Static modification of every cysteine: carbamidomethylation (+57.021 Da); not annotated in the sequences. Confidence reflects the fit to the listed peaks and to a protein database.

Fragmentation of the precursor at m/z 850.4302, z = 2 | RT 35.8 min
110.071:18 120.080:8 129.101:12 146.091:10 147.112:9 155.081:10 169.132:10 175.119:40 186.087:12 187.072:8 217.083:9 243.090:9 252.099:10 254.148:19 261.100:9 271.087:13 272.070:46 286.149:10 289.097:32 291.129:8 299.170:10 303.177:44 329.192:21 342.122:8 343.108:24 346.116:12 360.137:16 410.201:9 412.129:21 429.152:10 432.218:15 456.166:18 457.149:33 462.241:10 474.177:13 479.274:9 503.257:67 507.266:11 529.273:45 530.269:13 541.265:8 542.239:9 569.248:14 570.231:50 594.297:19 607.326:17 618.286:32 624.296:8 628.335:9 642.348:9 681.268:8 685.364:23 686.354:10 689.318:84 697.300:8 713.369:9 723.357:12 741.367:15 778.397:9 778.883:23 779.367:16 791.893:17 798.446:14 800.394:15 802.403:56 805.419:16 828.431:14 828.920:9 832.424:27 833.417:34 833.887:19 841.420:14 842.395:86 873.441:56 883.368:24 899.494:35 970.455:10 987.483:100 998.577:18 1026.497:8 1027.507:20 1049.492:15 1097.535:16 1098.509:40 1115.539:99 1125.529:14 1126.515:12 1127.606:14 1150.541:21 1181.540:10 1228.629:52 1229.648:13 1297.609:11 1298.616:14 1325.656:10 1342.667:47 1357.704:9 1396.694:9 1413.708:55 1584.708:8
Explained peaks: {"a2+": 129.101, "y1+": 175.119, "y3+": 329.192, "y6+": 628.335, "y7+": 685.364, "y16-H2O++": 791.893, "y8+": 798.446, "parent-H2O++": 841.420, "y9+": 899.494, "y10+": 998.577, "y11+": 1127.606, "y12+": 1228.629, "y13+": 1357.704}
Call: VGGEETEVTIGGLEPGR, good, 90%
PTMs: none
Elemental formula: C71H118N20O28
Precursor mass error: +2.0 ppm
Intensity explained: 13%
Cleavages seen: 10 of 16
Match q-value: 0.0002
Residues whose order the peaks leave open: V1-E4, G12-E14, P15-G16
Another precursor seems to contribute: QCANLQNAIADAEQR (2+, m/z 851.40): b2+ 289.097, y2+ 303.177, y3+ 432.218, b4+ 474.177, y4+ 503.257, y5+ 618.286, y6+ 689.318, y7+ 802.403, y8+ 873.441, y9+ 987.483, y10+ 1115.539, y12+ 1342.667, y13+ 1413.708

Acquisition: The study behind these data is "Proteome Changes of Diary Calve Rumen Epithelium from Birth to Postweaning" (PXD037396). Origin (species): Bos taurus. The sample was digested using trypsin. Instrument: Q Exactive HF; fragmentation: HCD.